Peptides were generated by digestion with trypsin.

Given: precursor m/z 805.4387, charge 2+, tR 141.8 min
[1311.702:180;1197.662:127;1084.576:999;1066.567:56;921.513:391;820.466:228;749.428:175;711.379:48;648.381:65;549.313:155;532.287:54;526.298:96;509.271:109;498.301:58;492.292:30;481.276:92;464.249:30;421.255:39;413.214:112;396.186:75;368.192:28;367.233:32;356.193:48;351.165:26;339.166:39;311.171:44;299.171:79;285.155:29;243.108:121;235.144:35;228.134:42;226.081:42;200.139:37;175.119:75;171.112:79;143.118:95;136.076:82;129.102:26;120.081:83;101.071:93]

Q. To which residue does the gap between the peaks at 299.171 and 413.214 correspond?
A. It works out to 114.043, which fits asparagine (N) (residue mass 114.043).

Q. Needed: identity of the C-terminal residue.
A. The residue is arginine (R).

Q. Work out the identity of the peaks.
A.
y1+ +R	175.119
y3+ +FV	421.255
y4+ +A	492.292
y5+ +G	549.313
y6+ +V	648.381
y7+ +T	749.428
y8+ +A	820.466
y9+ +T	921.513
y10+ +Y	1084.576
y11+ +I	1197.662
y12+ +N	1311.702
b2+ +GL	171.112
b3+ +Q	299.171
b4+ +N	413.214
b5+ +I	526.298
y5-NH3+	532.287
y10-H2O+	1066.567
y13-H2O++	711.379
b4-NH3+	396.186
b5-NH3+	509.271
a2+	143.118
a5+	498.301
int. NI-CO	200.139
int. NI	228.134
int. QN	243.108
int. LQN	356.193
immonium Q	101.071
immonium F	120.081
immonium Y	136.076

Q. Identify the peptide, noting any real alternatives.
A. GLQNIYTATVGAFVR
How sure: firm, 99%

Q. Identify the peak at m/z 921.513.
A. m/z 921.513: y9+, the last 9 residues (TATVGAFVR), charge 1+.

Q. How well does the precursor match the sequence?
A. The deviation from the calculated m/z of 805.4385 is +0.3 ppm.

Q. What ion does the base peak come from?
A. The identity of the m/z 1084.576 peak is y10+: the last 10 residues (YTATVGAFVR), charge 1+.

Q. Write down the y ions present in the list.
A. y1, y3, y4, y5, y6, y7, y8, y9, y10, y11 and y12.